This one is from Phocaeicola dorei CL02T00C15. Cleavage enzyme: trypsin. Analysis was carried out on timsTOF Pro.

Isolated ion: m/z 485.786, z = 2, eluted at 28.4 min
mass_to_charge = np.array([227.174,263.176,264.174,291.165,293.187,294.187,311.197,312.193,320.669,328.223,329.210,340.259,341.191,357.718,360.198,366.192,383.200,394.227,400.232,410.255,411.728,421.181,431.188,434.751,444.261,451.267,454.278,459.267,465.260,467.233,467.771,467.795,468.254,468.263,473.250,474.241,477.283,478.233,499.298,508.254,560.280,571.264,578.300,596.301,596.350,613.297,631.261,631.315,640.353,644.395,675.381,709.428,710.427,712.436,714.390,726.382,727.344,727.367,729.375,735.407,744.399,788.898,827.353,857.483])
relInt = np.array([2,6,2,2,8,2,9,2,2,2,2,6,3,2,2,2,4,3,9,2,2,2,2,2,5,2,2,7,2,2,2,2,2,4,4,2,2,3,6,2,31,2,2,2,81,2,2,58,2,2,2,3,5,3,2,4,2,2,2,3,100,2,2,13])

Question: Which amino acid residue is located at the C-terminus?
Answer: It is arginine (R).

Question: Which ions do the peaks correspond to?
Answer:
473.25	y4
560.28	y5 +S
631.32	y6 +A
744.40	y7 +L
857.48	y8 +I
227.17	b2 +II
340.26	b3 +L
341.19	y3-H2O
726.38	y7-H2O
727.37	y7-NH3

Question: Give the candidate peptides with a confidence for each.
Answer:
  IILASNSPR - 0.99

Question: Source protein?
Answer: dTTP/UTP pyrophosphatase (maf, A0A5C6LGZ3), residues 10 to 18.

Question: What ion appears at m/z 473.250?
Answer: What appears at m/z 473.250 is y4, namely the last 4 residues (NSPR), charge 1+.

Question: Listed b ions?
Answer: b2 and b3.

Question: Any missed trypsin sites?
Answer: No site was missed.